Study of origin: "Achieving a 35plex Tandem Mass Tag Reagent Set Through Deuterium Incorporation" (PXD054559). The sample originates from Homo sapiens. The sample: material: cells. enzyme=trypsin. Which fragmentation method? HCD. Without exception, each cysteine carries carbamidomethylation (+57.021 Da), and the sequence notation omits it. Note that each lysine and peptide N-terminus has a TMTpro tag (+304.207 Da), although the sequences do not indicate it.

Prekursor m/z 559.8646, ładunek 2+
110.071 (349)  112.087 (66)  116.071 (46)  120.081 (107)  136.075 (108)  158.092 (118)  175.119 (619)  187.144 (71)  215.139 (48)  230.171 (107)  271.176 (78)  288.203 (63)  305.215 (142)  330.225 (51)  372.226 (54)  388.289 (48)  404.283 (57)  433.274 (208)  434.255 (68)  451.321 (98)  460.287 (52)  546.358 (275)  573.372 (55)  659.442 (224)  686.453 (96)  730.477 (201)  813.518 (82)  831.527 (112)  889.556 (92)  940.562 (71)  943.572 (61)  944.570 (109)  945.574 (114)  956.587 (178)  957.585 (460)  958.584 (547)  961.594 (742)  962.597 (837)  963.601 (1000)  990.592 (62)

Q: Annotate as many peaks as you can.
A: 175.119 [y(1) +R], 288.203 [y(2) +L], 460.287 [y(4) +AT], 573.372 [y(5) +L], 686.453 [y(6) +L], 433.274 [b(1) +Q], 546.358 [b(2) +L], 659.442 [b(3) +L], 730.477 [b(4) +A], 831.527 [b(5) +T], 158.092 [y(1)-NH3], 271.176 [y(2)-NH3], 372.226 [y(3)-NH3], 813.518 [b(5)-H2O], 112.087 [R-NH3 immonium], 305.215 [whole tag]

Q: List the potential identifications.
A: QLLATLR (confidence 99%)

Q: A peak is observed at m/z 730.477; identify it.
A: The annotation at m/z 730.477 is b(4), which stands for the first 4 residues (QLLA), charge 1+.